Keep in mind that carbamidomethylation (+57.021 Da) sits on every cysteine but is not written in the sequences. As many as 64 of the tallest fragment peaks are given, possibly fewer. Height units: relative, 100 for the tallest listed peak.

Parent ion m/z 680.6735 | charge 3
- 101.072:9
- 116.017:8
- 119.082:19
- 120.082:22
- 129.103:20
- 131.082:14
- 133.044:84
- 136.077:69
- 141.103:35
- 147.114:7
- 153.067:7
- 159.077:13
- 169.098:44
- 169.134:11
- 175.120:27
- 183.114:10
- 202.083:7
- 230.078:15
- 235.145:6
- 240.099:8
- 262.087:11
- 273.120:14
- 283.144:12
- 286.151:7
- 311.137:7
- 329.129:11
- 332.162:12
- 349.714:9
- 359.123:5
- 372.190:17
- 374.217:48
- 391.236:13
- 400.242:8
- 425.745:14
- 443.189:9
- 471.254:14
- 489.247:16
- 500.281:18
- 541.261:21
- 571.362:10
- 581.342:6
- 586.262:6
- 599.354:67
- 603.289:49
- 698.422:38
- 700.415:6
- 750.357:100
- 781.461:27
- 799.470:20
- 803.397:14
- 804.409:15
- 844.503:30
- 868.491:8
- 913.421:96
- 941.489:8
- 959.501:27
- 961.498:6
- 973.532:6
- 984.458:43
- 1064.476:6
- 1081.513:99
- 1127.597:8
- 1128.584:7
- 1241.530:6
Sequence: KVNSAVVTCPAYFNDAQR
Reliability: very high, 99%
Formula: C88H138N26O28S; Precursor error: +4.5 ppm; Bonds covered: 12 of 17; Source protein: Heat shock protein SSC1, mitochondrial (SSC1, P83784); Taxon: Candida albicans; Residues the ladder does not order: K1-A5, A16-Q17
Fragment ions:
175.120: y1+
374.217: y3+
489.247: y4+
603.289: y5+
750.357: y6+
913.421: y7+
984.458: y8+
1081.513: y9+
541.261: y9++
1241.530: y10+
500.281: b5+
599.354: b6+
698.422: b7+
349.714: b7++
799.470: b8+
400.242: b8++
959.501: b9+
1127.597: b11+
286.151: y2-NH3+
586.262: y5-NH3+
1064.476: y9-NH3+
581.342: b6-H2O+
781.461: b8-H2O+
391.236: b8-H2O++
941.489: b9-H2O+
471.254: b9-H2O++
571.362: a6+
131.082: SA-CO internal
141.103: PA-CO internal
159.077: SA internal
169.098: PA internal
202.083: NS internal
230.078: ND internal
262.087: TC internal
273.120: NSA internal
329.129: CPA internal
332.162: PAY internal
372.190: VNSA internal
101.072: Imm-Q
120.082: Imm-F
133.044: Imm-C(cam)
136.077: Imm-Y

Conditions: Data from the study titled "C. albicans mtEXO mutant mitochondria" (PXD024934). Origin (species): Candida albicans. The sample: material: isolated mitochondria; extract: FASP trypsin digest. Proteolysis: trypsin. Setup: LTQ Orbitrap Elite, HCD.